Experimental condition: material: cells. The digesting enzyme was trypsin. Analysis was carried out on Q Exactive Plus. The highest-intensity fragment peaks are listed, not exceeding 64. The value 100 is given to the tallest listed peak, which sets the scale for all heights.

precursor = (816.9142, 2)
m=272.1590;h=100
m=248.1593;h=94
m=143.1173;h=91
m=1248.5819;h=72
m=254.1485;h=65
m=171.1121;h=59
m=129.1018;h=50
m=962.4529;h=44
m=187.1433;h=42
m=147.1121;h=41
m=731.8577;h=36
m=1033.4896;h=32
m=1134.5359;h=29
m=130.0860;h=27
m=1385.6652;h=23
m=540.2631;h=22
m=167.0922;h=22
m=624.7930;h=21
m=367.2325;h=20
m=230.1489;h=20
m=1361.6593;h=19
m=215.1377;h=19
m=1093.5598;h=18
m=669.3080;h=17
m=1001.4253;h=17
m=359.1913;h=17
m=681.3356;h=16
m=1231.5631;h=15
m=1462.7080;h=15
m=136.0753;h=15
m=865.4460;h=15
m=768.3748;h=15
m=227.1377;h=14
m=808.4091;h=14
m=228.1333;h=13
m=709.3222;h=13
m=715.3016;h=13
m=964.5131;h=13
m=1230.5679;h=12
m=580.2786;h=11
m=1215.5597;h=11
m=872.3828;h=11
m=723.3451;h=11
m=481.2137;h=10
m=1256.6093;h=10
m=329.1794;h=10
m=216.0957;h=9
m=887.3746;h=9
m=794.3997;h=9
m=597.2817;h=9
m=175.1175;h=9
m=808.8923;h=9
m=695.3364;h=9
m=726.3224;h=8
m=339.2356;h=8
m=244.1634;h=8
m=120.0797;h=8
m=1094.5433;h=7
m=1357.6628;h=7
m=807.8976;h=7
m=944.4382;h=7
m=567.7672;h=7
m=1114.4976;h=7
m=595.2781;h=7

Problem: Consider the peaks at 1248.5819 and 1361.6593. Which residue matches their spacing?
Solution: A gap of 113.0774 fits leucine or isoleucine (L/I), residue mass 113.0841.

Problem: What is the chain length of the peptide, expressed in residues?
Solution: Peptide length = 14 residues.

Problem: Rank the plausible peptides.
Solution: GITINTAH(cam)VEYETK (prob. 90%)

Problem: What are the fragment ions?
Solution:
  129.1018 y1-H2O
  130.0860 y1-NH3
  136.0753 immonium Y
  143.1173 a2
  147.1121 y1
  171.1121 b2
  187.1433 int IT-CO
  215.1377 int IT
  216.0957 int NT
  228.1333 int IN
  230.1489 y2-H2O
  244.1634 a3
  248.1593 y2
  254.1485 b3-H2O
  272.1590 b3
  329.1794 int TIN
  359.1913 y3-H2O
  367.2325 b4-H2O
  481.2137 int NTAH(cam)
  540.2631 y4
  567.7672 y9++
  624.7930 y10++
  669.3080 y5
  681.3356 y11++
  723.3451 y12-NH3++
  731.8577 y12++
  768.3748 y6
  807.8976 prec-H2O++
  865.4460 b8
  944.4382 y7-H2O
  962.4529 y7
  964.5131 b9
  1033.4896 y8
  1093.5598 b10
  1134.5359 y9
  1230.5679 y10-H2O
  1231.5631 y10-NH3
  1248.5819 y10
  1256.6093 b11
  1357.6628 a12
  1361.6593 y11
  1385.6652 b12
  1462.7080 y12

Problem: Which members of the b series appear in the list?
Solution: b2, b3, b8, b9, b10, b11 and b12.

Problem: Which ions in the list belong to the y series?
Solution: y1, y2, y4, y5, y6, y7, y8, y9, y10, y11 and y12.